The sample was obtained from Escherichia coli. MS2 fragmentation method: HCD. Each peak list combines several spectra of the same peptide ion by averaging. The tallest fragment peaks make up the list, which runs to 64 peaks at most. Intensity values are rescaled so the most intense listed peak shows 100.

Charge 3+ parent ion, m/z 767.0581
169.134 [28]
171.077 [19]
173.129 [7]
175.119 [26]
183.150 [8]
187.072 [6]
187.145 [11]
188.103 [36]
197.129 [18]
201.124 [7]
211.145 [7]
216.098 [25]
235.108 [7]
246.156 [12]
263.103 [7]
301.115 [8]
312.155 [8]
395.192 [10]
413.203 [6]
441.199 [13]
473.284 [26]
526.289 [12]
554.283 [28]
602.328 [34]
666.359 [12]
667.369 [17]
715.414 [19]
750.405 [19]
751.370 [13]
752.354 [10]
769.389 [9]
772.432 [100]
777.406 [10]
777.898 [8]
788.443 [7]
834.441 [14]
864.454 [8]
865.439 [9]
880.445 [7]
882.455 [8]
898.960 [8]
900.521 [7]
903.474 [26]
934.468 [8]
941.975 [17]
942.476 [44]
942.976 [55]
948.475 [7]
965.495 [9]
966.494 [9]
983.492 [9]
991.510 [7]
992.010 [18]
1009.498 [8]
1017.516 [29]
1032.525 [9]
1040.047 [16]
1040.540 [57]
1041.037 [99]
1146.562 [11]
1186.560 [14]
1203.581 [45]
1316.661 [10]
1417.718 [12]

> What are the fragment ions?
175.119 y1 +R | 246.156 y2 +A | 473.284 y4 +NL | 602.328 y5 +E | 715.414 y6 +L | 772.432 y7 +G | 903.474 y8 +M | 1017.516 y9 +N | 1146.562 y10 +E | 1203.581 y11 +G | 1316.661 y12 +L | 1417.718 y13 +T | 216.098 b2 +NT | 882.455 b8 | 1186.560 y11-NH3 | 395.192 b4-NH3 | 751.370 b7-H2O | 752.354 b7-NH3 | 864.454 b8-H2O | 865.439 b8-NH3 | 965.495 b9-H2O | 188.103 a2 | 169.134 int. PV-CO | 187.072 int. GE | 197.129 int. PV | 301.115 int. GEN | 312.155 int. PVS[Formyl] | 413.203 int. TPVS[Formyl] | 441.199 int. PVS[Formyl]E | 554.283 int. PVS[Formyl]EL | 667.369 int. PVS[Formyl]ELI | 966.494 b9-H2O iso1

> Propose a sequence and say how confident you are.
1. NTPVS[Formyl]ELITLGENMGLENLAR, probability 0.98